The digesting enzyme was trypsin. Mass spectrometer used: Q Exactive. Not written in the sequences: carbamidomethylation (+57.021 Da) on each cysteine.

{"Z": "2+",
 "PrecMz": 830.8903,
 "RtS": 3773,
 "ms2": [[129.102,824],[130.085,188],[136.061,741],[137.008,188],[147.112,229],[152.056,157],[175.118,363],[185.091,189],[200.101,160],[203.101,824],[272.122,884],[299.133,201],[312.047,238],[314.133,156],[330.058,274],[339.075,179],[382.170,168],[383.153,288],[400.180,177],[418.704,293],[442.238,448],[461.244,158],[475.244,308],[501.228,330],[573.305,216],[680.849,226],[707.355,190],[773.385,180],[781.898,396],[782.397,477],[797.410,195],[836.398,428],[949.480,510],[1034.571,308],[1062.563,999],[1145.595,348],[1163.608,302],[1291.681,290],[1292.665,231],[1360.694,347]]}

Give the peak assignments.
203.101 y2 +PS | 442.238 b4 | 707.355 b7 +HGA | 836.398 b8 +E | 418.704 b8++ | 949.480 b9 +I | 475.244 b9++ | 1062.563 b10 +I | 1163.608 b11 +T | 1291.681 b12 +Q | 185.091 y2-H2O | 272.122 y3-H3PO4 | 400.180 y4-H3PO4 | 501.228 y5-H3PO4 | 1145.595 b11-H2O | 573.305 b11-H2O++ | 1360.694 b13-H3PO4 | 680.849 b13-H3PO4++ | 1034.571 a10 | 781.898 p-H3PO4++ | 782.397 p-H3PO4++ isotope

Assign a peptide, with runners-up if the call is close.
ARVDHGAEIITQS(ph)PS
Estimated probability: 99%
Competing matches: n/a

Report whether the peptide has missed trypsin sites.
1, on the C-terminal side of R2.

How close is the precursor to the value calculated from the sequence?
Theoretical m/z = 830.8882, thus error = +2.6 ppm.